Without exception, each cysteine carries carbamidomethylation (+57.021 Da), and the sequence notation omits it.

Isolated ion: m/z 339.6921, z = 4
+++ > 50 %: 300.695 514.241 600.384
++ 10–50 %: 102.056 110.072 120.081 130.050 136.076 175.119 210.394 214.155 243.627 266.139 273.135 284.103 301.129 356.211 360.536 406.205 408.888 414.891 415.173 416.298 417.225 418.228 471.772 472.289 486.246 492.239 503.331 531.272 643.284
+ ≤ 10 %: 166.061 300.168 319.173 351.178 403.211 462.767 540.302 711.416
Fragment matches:
102.056  imm E
110.072  imm H
136.076  imm Y
273.135  YH-CO internal
300.695  y5²⁺
301.129  YH internal
351.178  HGGV internal
356.211  y6-H2O²⁺
360.536  y10³⁺
414.891  y11³⁺
415.173  YHGG internal
416.298  y3
462.767  y9-H2O²⁺
471.772  y9²⁺
503.331  y4
540.302  y10²⁺
600.384  y5
711.416  y6-H2O
Best match: IYHGGVEPSLRK - 99%
Elemental formula: C61H98N18O17
Calculated monoisotopic mass: 1354.7357 Da
Intensity explained: 60%
Cleavages seen: 6 of 11
Taxon: Homo sapiens
Precursor neutral mass: 1354.739 Da
Order taken from the database: G4-E7, L10-K12

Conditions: Derived from Homo sapiens. Cleavage enzyme: trypsin. Spectra were acquired by HCD fragmentation.